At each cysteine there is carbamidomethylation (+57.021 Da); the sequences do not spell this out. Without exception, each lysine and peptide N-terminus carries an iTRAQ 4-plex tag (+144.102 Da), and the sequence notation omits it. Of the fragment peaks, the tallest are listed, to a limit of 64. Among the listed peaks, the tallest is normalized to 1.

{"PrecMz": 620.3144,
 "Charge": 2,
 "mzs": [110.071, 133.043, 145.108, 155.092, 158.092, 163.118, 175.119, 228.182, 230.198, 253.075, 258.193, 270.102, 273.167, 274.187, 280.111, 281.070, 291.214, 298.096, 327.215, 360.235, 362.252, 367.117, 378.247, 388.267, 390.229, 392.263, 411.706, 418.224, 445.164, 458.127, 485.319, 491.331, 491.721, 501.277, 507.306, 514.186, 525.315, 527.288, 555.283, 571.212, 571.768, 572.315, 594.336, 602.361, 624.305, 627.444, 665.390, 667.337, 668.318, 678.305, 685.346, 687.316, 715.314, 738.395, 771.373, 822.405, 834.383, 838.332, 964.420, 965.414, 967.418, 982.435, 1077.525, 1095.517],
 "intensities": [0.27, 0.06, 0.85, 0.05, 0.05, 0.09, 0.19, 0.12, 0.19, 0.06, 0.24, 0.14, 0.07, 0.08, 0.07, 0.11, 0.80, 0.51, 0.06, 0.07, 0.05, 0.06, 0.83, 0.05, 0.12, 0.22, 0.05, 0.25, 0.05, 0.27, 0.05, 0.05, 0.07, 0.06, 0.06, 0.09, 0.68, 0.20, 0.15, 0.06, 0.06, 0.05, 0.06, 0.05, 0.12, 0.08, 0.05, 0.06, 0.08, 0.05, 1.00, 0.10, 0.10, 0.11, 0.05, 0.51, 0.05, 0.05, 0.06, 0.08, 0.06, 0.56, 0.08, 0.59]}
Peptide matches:
  ICHCFSK [0.99]
Modifications: only the fixed ones
Elemental formula: C48[13C]6H86N14[15N]2O13S2
Mass error: -0.1 ppm
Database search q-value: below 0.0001
Protein's organism: Mus musculus
Observed mass: 1238.614 Da
Residues whose order the peaks leave open: none
Marked peaks: 685.346 [y4], 145.108 [intact tag], 378.247 [y2], 291.214 [y1], 525.315 [y3], 982.435 [y6], 298.096 [CH internal], 822.405 [y5], 458.127 [CHC internal], 110.071 [imm(H)], 418.224 [b2], 258.193 [b1], 527.288 [a3], 230.198 [a1], 555.283 [b3], 270.102 [CH-CO internal], 390.229 [a2], 715.314 [b4], 687.316 [a4], 668.318 [y4-NH3], 274.187 [y1-NH3], 965.414 [y6-NH3], 360.235 [y2-H2O], 491.721 [y6^2], 667.337 [y4-H2O], 964.420 [y6-H2O], 507.306 [y3-H2O], 133.043 [imm(C(cam))], 411.706 [y5^2], 445.164 [HCF internal]

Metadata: The sample comes from Mus musculus. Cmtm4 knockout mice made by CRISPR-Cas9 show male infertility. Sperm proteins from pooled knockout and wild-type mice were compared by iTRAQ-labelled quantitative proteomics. Conditions of this sample: material: sperm; itraq mix: Cmtm4 knockout and wild type. The sample was digested using trypsin. Acquired on Q Exactive.